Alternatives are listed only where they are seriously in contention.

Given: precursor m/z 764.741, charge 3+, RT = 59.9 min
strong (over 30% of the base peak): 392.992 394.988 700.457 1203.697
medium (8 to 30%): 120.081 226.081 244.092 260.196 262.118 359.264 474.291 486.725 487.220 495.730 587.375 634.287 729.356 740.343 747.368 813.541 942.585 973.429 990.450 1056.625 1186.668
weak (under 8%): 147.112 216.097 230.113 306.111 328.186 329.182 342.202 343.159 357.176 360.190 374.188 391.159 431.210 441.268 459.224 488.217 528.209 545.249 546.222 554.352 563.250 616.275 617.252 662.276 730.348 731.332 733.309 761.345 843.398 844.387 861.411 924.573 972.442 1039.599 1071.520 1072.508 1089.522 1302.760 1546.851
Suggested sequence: QTVSM[+15.9949]AINEVFNELILDVLK - very strong, 99%
Modifications: oxidation on M5; Chemical formula: C102H170N24O33S; Calculated mass: 2291.2083 Da; Share of listed intensity explained: 62%; Organism: Homo sapiens; Precursor neutral mass: 2291.201 Da
Peak identities:
1203.697  y10
700.457  y6
813.541  y7
244.092  int. NE
1056.625  y9
587.375  y5
120.081  imm. F
474.291  y4
990.450  b9
973.429  b9-17
942.585  y8
634.287  b6
729.356  b7-18
747.368  b7
226.081  int. NE-18
262.118  int. FN
359.264  y3
260.196  y2
1186.668  y10-17
972.442  b9-18
616.275  b6-18
1089.522  b10
391.159  int. FNE
730.348  b7-17
147.112  y1
617.252  b6-17
357.176  int. INE
861.411  b8
1302.760  y11
441.268  int. ILDV
1071.520  b10-18
216.097  int. NE-28
328.186  int. LDV
843.398  b8-18
306.111  int. SM[+15.9949]A
343.159  int. NEV
230.113  b2
329.182  b3
563.250  b5
924.573  y8-18
844.387  b8-17
342.202  int. ILD
1039.599  y9-17
546.222  b5-17

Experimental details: The sample material stems from Homo sapiens. The protease used was trypsin. Dissociation method: HCD.